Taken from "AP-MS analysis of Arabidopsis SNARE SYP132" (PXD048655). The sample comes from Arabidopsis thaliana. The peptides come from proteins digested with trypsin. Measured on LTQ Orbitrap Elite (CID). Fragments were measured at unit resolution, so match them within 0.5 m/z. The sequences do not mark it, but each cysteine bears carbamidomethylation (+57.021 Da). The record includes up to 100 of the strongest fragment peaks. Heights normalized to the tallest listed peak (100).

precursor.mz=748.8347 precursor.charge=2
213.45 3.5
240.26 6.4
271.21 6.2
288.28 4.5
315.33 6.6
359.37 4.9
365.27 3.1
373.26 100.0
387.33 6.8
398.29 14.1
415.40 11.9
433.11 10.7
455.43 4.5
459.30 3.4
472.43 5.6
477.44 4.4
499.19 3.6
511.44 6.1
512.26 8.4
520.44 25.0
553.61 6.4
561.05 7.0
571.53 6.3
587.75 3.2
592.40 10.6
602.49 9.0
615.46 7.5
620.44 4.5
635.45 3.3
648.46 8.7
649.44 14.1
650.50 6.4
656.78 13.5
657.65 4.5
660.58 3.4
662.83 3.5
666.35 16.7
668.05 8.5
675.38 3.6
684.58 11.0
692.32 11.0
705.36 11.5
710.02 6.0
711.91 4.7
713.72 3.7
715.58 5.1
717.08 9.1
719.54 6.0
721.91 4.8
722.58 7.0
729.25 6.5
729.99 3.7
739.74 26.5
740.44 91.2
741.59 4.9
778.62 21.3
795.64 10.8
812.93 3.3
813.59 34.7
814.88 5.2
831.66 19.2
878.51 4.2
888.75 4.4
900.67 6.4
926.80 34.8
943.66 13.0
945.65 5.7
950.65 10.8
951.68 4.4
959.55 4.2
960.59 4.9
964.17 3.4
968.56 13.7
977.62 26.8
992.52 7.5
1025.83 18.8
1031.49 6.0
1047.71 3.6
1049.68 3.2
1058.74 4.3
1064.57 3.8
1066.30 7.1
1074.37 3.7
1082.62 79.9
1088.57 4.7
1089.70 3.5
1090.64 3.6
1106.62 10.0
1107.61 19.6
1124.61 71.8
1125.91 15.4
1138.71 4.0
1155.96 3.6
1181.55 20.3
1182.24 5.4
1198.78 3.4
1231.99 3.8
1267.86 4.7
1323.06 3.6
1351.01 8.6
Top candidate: SGGNVNW[Trp->Kynurenin]EEFPEK (strong)
Modifications: oxidation to kynurenine on W7; Chemical formula: C65H93N17O24; Explained intensity: 48%; Backbone bonds with an ion: 9 of 12; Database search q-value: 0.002; Observed mass: 1495.655 Da
Fragment ions:
mz,ion
373.26,y3
1082.62,y8
1124.61,b10
977.62,b9
739.74,p-H2O^2
520.44,y4
778.62,y6
1181.55,y9
1107.61,b10-NH3
649.44,y5
398.29,b5-NH3
968.56,y7
415.40,b5
705.36,y12^2
950.65,y7-H2O
1106.62,b10-H2O
648.46,y10^2
668.05,y11-H2O^2
512.26,b6-NH3
387.33,a5
650.50,y5 13C
511.44,b6-H2O
719.54,b7
960.59,b9-NH3
288.28,a4
959.55,b9-H2O
1064.57,y8-H2O